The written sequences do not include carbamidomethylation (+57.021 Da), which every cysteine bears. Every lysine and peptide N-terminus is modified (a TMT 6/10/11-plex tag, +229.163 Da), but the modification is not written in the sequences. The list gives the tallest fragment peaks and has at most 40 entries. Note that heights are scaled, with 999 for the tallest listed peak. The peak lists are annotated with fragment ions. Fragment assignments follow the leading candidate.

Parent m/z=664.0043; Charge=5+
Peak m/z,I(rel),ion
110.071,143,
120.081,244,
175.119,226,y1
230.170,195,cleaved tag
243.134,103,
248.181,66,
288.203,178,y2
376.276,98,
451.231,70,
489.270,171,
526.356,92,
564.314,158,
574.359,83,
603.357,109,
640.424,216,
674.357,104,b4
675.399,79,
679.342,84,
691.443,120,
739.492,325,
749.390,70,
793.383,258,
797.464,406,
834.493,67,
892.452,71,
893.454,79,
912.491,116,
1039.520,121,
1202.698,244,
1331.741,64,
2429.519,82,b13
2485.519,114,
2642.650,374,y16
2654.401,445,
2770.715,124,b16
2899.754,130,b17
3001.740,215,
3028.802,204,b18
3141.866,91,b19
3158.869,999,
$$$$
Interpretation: SLEDLKLKNTKIEVLEEELR (tentative)

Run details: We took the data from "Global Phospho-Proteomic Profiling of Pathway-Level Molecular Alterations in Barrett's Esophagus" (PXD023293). Organism: Homo sapiens. Recorded for this sample: material: esophageal biopsy; multiplexed: Barrett's esophagus, paired adjacent normal and non-Barrett's control biopsies. The peptides result from digestion with trypsin. Instrument for these spectra: Q Exactive HF-X. Note that fragments of known charge are reported as if singly charged.